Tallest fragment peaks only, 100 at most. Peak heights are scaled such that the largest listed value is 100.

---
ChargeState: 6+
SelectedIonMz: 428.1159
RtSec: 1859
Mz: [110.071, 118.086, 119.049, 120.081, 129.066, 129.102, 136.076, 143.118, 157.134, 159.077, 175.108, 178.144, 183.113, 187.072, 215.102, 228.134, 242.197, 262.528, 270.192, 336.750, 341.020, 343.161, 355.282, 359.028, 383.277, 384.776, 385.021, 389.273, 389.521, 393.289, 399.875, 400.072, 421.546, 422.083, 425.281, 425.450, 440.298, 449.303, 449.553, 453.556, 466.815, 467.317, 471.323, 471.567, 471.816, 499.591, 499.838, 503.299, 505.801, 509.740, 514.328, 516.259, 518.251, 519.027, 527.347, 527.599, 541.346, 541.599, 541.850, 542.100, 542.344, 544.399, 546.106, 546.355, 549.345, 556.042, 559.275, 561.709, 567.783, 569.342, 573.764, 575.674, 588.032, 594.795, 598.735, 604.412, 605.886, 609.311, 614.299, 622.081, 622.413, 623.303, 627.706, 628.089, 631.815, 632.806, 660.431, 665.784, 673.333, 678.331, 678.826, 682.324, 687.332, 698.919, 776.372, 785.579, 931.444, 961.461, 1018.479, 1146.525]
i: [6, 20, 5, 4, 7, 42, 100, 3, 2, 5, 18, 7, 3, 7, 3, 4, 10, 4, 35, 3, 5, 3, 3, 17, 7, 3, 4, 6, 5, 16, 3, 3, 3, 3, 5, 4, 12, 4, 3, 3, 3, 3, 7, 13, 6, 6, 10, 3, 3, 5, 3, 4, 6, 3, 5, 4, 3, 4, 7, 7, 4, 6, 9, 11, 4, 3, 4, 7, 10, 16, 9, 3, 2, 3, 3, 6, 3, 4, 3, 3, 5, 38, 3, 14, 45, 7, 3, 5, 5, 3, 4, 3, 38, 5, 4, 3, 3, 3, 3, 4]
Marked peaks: 544.399 -> y4+, 336.750 -> y5++, 785.579 -> y6+, 393.289 -> y6++, 262.528 -> y6+++, 561.709 -> y13+++, 604.412 -> y14+++, 628.089 -> y15+++, 665.784 -> y16+++, 270.192 -> b2+, 383.277 -> b3+, 440.298 -> b4+, 569.342 -> b5+, 505.801 -> b9++, 129.102 -> y1-H2O+, 384.776 -> y6-NH3++, 242.197 -> a2+, 355.282 -> a3+, 541.346 -> a5+, 425.281 -> prec-NH3^6, 425.450 -> prec-NH3^6 iso1
Putative peptide: RLIGELAKEIRKKKDLKIRKK
Certainty: confident, 99%
PTMs: none; Cleavages seen: 11 of 20; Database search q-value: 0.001; Protein: Protein S100-A13 (S100A13, Q99584); Residues: 78-98; Measured neutral mass: 2562.652 Da
Probable co-eluting peptide: GAVDADKHHSLGGQYGV/4 at m/z 428.46, with 118.086 -> y1+, 129.066 -> b2+, 175.108 -> y2+, 228.134 -> b3+, 343.161 -> b4+, 931.444 -> b9+, 1018.479 -> b10+

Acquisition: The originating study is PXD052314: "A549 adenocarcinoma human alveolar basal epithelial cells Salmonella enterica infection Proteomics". Species listed for the study: Escherichia coli and Homo sapiens. Sample conditions: strain: A549; material: cells. Digestion protocol: none (no protease). Fragmentation: HCD; instrument: Orbitrap Exploris 480.